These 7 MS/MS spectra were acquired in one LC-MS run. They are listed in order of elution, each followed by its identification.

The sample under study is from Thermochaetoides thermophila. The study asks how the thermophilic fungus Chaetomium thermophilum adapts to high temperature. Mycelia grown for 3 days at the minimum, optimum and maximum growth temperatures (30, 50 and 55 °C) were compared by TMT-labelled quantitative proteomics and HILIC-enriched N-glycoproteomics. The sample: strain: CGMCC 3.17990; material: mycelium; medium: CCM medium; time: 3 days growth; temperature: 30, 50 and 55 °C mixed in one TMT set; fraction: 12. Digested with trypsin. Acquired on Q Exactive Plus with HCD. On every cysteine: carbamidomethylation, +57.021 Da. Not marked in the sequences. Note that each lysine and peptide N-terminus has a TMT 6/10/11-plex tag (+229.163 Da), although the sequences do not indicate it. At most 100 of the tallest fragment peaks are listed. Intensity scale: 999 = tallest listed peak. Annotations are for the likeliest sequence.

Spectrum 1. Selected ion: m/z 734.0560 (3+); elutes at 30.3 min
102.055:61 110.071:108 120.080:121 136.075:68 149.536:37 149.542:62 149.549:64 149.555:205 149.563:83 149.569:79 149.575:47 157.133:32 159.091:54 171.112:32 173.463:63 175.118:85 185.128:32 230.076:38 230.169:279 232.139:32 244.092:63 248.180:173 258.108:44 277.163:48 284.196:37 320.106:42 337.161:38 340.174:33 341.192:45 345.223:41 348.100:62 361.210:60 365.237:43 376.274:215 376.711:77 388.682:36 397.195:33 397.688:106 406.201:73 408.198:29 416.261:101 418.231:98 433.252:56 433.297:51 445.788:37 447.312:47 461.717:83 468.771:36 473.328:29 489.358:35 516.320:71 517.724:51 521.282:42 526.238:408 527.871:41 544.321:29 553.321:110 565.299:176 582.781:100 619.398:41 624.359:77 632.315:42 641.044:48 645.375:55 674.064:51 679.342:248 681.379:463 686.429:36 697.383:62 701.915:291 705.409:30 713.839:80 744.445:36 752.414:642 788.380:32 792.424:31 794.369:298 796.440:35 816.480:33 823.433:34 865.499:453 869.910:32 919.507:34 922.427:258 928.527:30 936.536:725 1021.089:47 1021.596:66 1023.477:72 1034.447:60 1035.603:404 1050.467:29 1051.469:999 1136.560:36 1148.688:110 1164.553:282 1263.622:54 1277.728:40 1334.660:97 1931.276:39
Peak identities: y1 +R at 175.118, y2 +G at 232.139, y3 +L at 345.223, y4 +A at 416.261, y5 +H at 553.321, y5^2 at 277.163, y6 +A at 624.359, y7 +G at 681.379, y7^2 at 341.192, y8 +A at 752.414, y8^2 at 376.711, y9 +L at 865.499, y9^2 at 433.252, y10 +A at 936.536, y10^2 at 468.771, y11 +V at 1035.603, y12 +I at 1148.688, y13 +E at 1277.728, b1 +M at 361.210, b2 +G at 418.231, b3 +F at 565.299, b4 +N at 679.342, b5 +D at 794.369, b6 +Q at 922.427, b7 +E at 1051.469, b8 +I at 1164.553, b9 +V at 1263.622, b10 +A at 1334.660, y10-17 at 919.507, b7-17 at 1034.447, a7 at 1023.477, a8 at 1136.560, int AL-28 at 157.133, int VA at 171.112, int AL at 185.128, int ND at 230.076, int DQ at 244.092, int QE at 258.108, int IVA at 284.196, int AGAH at 337.161, E immonium at 102.055, H immonium at 110.071, F immonium at 120.080, whole tag at 230.169
Proposed sequence: MGFNDQEIVALAGAHALGR as its M+1 isotope
Probability: 99%

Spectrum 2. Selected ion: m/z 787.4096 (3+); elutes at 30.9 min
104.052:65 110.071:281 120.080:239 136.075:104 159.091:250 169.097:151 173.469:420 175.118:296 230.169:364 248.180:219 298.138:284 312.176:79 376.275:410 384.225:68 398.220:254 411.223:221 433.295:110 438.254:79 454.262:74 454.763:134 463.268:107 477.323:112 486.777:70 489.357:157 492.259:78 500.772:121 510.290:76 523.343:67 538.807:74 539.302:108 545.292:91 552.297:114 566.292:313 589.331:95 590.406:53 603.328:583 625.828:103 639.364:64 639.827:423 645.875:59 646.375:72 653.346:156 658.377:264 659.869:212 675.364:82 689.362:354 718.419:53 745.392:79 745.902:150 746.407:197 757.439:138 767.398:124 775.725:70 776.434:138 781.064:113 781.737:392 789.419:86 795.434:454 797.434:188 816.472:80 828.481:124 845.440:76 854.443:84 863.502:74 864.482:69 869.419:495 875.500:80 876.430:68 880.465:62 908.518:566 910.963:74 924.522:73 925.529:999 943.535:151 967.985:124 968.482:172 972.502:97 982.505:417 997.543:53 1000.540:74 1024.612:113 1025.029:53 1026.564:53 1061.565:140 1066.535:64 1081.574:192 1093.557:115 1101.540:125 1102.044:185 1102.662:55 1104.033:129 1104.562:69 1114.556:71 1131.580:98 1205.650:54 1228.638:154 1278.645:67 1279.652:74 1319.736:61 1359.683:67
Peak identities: y1 +R at 175.118, y2 +H at 312.176, y4 +NI at 539.302, y5 +N at 653.346, y7 +SE at 869.419, y8 +L at 982.505, y9 +V at 1081.574, y10 +F at 1228.638, y11 +M at 1359.683, y15^2 at 972.502, b6 at 1000.540, b6^2 at 500.772, b7 +M at 1131.580, b7^2 at 566.292, b8 +F at 1278.645, b8^2 at 639.827, b9^2 +V at 689.362, b10^2 +L at 745.902, b11^2 +S at 789.419, b13^2 +EN at 910.963, b14^2 +N at 967.985, b2-18 at 398.220, b5-17 at 797.434, b6-17^2 at 492.259, b7-17 at 1114.556, parent-18^3 at 781.064, M immonium at 104.052, H immonium at 110.071, F immonium at 120.080, W immonium at 159.091, whole tag at 230.169, b10^2 isotope at 746.407, b14^2 isotope at 968.482, b8 isotope at 1279.652
Proposed sequence: ADRELWMFVLSENNIHR as its M+1 isotope
Probability: 99%

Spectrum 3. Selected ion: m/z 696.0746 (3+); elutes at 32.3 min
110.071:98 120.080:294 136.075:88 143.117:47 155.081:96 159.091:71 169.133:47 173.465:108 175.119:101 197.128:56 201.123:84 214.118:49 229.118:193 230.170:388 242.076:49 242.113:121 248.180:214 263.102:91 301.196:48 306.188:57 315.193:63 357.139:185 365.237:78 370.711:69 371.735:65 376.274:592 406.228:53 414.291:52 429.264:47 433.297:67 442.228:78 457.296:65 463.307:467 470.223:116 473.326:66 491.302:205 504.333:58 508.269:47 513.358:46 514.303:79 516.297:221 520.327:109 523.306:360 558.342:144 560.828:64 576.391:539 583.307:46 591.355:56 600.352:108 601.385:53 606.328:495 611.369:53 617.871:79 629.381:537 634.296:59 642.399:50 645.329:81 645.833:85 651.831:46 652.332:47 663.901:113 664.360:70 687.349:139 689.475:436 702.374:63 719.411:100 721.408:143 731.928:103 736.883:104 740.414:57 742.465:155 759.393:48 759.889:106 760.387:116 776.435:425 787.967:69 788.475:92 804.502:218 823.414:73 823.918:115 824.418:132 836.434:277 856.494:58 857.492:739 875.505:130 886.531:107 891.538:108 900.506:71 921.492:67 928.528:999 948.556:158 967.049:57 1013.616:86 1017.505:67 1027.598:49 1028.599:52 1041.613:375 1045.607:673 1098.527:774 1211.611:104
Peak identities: y1 +K at 376.274, y2 +S at 463.307, y3 +L at 576.391, y4 +L at 689.475, y5 +N[+0.9840] at 804.502, y6 +S at 891.538, y7 +G at 948.556, y8 +P at 1045.607, y8^2 at 523.306, b2 +AQ at 429.264, b3 +S at 516.297, b4 +I at 629.381, b5 +I at 742.465, b6 +D at 857.492, b7 +A at 928.528, b8 +L at 1041.613, y8-18 at 1027.598, y8-18^2 at 514.303, b4-18 at 611.369, a4 at 601.385, a8 at 1013.616, int PG at 155.081, int SI at 201.123, int ID at 229.118, int PGS at 242.113, int PGSN[+0.9840] at 357.139, int PGSN[+0.9840]L at 470.223, int PGSN[+0.9840]LL at 583.307, whole tag at 230.170, y8-18 isotope at 1028.599
Proposed sequence: AQSIIDALPGSN[+0.9840]LLSK
Probability: 99%

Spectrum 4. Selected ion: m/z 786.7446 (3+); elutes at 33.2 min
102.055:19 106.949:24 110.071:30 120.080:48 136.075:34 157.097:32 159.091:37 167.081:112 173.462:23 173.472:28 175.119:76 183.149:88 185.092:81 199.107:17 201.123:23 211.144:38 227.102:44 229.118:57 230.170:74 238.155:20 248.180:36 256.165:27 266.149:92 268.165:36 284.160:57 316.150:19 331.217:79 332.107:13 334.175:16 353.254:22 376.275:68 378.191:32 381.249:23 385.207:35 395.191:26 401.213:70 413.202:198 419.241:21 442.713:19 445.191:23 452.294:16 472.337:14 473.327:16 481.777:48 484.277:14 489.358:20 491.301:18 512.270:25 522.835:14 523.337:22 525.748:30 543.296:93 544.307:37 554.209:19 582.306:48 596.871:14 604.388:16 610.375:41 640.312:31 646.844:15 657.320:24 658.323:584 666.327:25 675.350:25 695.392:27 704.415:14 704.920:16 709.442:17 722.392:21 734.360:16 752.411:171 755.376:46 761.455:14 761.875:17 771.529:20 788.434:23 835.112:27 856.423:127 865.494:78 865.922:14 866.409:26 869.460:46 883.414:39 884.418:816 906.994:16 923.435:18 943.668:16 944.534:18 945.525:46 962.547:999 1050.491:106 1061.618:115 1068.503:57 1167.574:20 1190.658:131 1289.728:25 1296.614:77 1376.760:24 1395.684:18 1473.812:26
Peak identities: y1 +R at 175.119, y3 +MI at 419.241, y4 +Y at 582.306, y5 +L at 695.392, y6 +G at 752.411, y7 +L at 865.494, y8 +P at 962.547, y8^2 at 481.777, y9 +V at 1061.618, y10 +E at 1190.658, y11 +V at 1289.728, y12 +S at 1376.760, y13 +P at 1473.812, b1 +T at 331.217, b3 +PD at 543.296, b4 +D at 658.323, b5 +P at 755.376, b6 +E at 884.418, b8 +PS at 1068.503, b9 +V at 1167.574, b10 +E at 1296.614, b11 +V at 1395.684, y8-17 at 945.525, b4-18 at 640.312, b6-18 at 866.409, b8-18 at 1050.491, a6 at 856.423, int PS-28 at 157.097, int PS-18 at 167.081, int PL-28 at 183.149, int PS at 185.092, int PE-28 at 199.107, int VE-28 at 201.123, int PL at 211.144, int PE at 227.102, int VE at 229.118, int PSV-18 at 266.149, int PLG at 268.165, int PSV at 284.160, int SVE at 316.150, int GLY at 334.175, int PLGL at 381.249, int EPSV at 413.202, int PSVEV at 512.270, int PDDPE at 554.209, int PLGLYM at 675.350, E immonium at 102.055, Y immonium at 136.075, whole tag at 230.170
Proposed sequence: TPDDPEPSVEVPLGLYMIR as its M+1 isotope
Probability: 99%

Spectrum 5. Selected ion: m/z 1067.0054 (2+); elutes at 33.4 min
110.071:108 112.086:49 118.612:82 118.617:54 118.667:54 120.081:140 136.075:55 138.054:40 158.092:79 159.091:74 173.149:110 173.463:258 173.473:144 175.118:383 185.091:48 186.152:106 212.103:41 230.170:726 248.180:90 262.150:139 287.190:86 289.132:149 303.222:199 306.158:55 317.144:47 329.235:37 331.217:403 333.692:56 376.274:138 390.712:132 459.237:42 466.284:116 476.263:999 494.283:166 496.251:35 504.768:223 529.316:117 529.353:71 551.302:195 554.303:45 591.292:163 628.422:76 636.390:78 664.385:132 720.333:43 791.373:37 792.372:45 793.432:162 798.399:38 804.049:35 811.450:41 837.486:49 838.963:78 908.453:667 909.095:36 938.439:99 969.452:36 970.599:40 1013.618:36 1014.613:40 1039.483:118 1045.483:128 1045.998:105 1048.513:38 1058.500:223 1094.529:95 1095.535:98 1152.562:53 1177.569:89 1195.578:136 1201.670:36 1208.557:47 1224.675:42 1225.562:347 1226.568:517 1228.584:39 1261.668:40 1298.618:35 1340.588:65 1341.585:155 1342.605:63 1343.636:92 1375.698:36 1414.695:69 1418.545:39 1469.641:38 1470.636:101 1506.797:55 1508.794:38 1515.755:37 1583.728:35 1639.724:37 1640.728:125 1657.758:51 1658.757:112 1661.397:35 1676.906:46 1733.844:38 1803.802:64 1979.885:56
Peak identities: y1 +R at 175.118, y2 +M at 306.158, y4 +GL at 476.263, y5 +N[+0.9840] at 591.292, y6 +E at 720.333, y7 +A at 791.373, y8 +F at 938.439, y9 +T at 1039.483, y10 +W at 1225.562, y11 +D at 1340.588, y12 +E at 1469.641, y14 +GL at 1639.724, b1 +T at 331.217, b2 +Y at 494.283, b3 +G at 551.302, b4 +L at 664.385, b5 +E at 793.432, b6 +D at 908.453, b7 +W at 1094.529, b8 +T at 1195.578, b12 at 1657.758, y1-17 at 158.092, y2-17 at 289.132, y4-17 at 459.237, b8-18 at 1177.569, b12-17 at 1640.728, a1 at 303.222, a2 at 466.284, a4 at 636.390, parent-17^2 at 1058.500, R-17 immonium at 112.086, F immonium at 120.081, Y immonium at 136.075, W immonium at 159.091, whole tag at 230.170, b7 isotope at 1095.535, y10 isotope at 1226.568
Proposed sequence: TYGLEDWTFAEN[+0.9840]GLMR
Probability: 99%

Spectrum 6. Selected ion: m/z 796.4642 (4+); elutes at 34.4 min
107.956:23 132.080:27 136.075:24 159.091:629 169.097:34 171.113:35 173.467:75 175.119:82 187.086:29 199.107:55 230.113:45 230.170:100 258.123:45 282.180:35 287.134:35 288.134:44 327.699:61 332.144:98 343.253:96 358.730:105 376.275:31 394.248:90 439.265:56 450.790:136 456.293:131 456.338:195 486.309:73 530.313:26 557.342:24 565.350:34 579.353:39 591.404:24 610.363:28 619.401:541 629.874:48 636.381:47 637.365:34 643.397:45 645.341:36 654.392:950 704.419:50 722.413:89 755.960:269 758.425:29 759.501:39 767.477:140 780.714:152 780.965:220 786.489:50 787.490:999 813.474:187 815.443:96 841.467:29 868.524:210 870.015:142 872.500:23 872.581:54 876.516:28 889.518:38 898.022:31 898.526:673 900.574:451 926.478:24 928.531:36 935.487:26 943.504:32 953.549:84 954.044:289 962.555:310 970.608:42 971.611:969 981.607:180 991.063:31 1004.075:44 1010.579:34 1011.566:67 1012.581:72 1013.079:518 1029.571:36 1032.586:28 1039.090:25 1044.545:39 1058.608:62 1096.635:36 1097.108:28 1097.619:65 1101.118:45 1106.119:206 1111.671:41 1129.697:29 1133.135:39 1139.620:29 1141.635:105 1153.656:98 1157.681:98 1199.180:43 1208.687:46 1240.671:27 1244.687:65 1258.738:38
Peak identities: y1 +R at 175.119, y4 +PAL at 456.293, y5 +T at 557.342, y6 +P at 654.392, y6^2 at 327.699, y7 +L at 767.477, y8 +T at 868.524, y9 +L at 981.607, y10 +D at 1096.635, y11 +G at 1153.656, y12^2 +K at 755.960, y13^2 +D at 813.474, y14^2 +L at 870.015, y15^2 +G at 898.526, y16^2 +Q at 962.555, y17^2 +T at 1013.079, y18^2 +W at 1106.119, y19^2 +A at 1141.635, b1 +I at 343.253, b2 +I at 456.338, b3 +Y at 619.401, b5 +PA at 787.490, b6 +L at 900.574, b7 +A at 971.611, b8 +W at 1157.681, b9 +T at 1258.738, b16^2 at 1101.118, y4-17 at 439.265, y6-18 at 636.381, y6-17 at 637.365, y15-18^2 at 889.518, y16-18^2 at 953.549, y16-17^2 at 954.044, y17-18^2 at 1004.075, y18-18^2 at 1097.108, b18-18^2 at 1199.180, a3 at 591.404, a6 at 872.581, a8 at 1129.697, int PA at 169.097, int GL at 171.113, int PT at 199.107, int TQ at 230.113, int AW at 258.123, int PAL at 282.180, int TQG at 287.134, int WT at 288.134, int DKG at 530.313, int GLDK at 643.397, int DKGD at 645.341, Y immonium at 136.075, W immonium at 159.091, whole tag at 230.170, y18-18^2 isotope at 1097.619
Proposed sequence: IIYPALAWTQGLDKGDLTLPTPALR as its M+1 isotope
Probability: 99%

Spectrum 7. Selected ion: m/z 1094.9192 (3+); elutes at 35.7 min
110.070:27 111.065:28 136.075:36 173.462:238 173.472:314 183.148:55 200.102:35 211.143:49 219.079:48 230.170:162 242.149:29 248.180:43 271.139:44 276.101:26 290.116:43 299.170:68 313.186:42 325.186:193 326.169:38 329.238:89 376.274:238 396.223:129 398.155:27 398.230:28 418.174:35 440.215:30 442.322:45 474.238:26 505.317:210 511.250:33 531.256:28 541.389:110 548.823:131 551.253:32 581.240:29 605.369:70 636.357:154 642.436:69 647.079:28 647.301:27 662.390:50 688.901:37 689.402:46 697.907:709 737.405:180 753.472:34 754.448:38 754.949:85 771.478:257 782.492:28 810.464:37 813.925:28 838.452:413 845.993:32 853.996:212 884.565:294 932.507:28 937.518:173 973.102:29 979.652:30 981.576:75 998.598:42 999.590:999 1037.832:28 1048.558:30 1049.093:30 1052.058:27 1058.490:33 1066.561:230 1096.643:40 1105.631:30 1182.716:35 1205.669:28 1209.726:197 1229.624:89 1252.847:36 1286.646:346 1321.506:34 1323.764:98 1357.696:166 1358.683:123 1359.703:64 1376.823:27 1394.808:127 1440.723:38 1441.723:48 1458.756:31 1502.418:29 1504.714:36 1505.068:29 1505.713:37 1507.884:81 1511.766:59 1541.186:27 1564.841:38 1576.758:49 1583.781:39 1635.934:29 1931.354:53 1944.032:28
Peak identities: y1 +K at 376.274, y2 +E at 505.317, y3 +M at 636.357, y4 +T at 737.405, y5 +T at 838.452, y6 +V at 937.518, y7 +E at 1066.561, y8 +Y at 1229.624, y9 +G at 1286.646, y11 +M[+15.9949]A at 1504.714, b1 +V at 329.238, b2 +L at 442.322, b3 +V at 541.389, b4 +T at 642.436, b5 +E at 771.478, b6 +I at 884.565, b7 +D at 999.590, b8 +P at 1096.643, b9 +I at 1209.726, b10 +N at 1323.764, b11 +A at 1394.808, b12 +L at 1507.884, b13 +Q at 1635.934, y7-18 at 1048.558, y11-64 at 1440.723, y12-64 at 1511.766, b5-18 at 753.472, b7-18 at 981.576, int PI-28 at 183.148, int QA at 200.102, int PI at 211.143, int AM[+15.9949] at 219.079, int LQ at 242.149, int QAA at 271.139, int M[+15.9949]AG at 276.101, int AAM[+15.9949] at 290.116, int INA at 299.170, int ALQ at 313.186, int PIN at 325.186, int IDP at 326.169, int PINA at 396.223, int QAAM[+15.9949] at 418.174, int DPIN at 440.215, Y immonium at 136.075, whole tag at 230.170, y11-64 isotope at 1441.723, y11 isotope at 1505.713
Proposed sequence: VLVTEIDPINALQAAM[+15.9949]AGYEVTTMEK as its M+1 isotope
Probability: 99%